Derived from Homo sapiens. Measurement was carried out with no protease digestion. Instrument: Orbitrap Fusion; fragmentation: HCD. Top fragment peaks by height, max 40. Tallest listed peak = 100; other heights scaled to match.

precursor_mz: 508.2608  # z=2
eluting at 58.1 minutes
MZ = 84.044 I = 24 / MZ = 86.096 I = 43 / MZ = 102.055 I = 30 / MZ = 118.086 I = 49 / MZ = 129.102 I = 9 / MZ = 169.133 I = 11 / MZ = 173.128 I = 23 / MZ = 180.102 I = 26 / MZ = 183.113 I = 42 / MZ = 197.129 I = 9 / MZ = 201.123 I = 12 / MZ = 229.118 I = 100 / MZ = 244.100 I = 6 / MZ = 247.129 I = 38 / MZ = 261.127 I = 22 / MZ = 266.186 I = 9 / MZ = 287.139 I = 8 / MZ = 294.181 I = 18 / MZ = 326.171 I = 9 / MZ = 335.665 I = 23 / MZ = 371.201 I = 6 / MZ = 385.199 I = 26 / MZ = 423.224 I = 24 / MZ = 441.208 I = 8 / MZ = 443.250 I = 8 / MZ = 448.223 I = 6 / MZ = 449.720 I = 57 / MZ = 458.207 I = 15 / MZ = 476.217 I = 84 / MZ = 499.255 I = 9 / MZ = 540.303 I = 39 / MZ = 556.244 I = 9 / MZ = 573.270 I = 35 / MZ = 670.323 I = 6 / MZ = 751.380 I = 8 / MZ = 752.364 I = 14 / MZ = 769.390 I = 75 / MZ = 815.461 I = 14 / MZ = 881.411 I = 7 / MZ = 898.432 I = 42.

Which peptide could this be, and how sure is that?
{"IM(+15.99)TNPPVEV": "firm, 99%"}

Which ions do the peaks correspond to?
84.044 E-H2O immonium
86.096 L/I immonium
102.055 E immonium
118.086 y(1)
197.129 b(2)-CH4SO
229.118 y(2)-H2O
247.129 y(2)
261.127 b(2)
294.181 internal PPV
326.171 internal PVE
423.224 internal PPVE
443.250 y(4)
448.223 a(4)
458.207 b(4)-H2O
476.217 b(4)
499.255 p-H2O++
540.303 y(5)
556.244 b(5)-NH3
573.270 b(5)
670.323 b(6)
751.380 b(7)-H2O
752.364 b(7)-NH3
769.390 b(7)
881.411 b(8)-NH3
898.432 b(8)

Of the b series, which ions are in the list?
b2, b4, b5, b6, b7 and b8.

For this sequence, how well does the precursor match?
The calculated m/z equals 508.2601; accordingly, the error equals +1.4 ppm.

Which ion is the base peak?
m/z 229.118 is assigned as y(2)-H2O, that is, the last 2 residues (EV), charge 1+ after loss of water.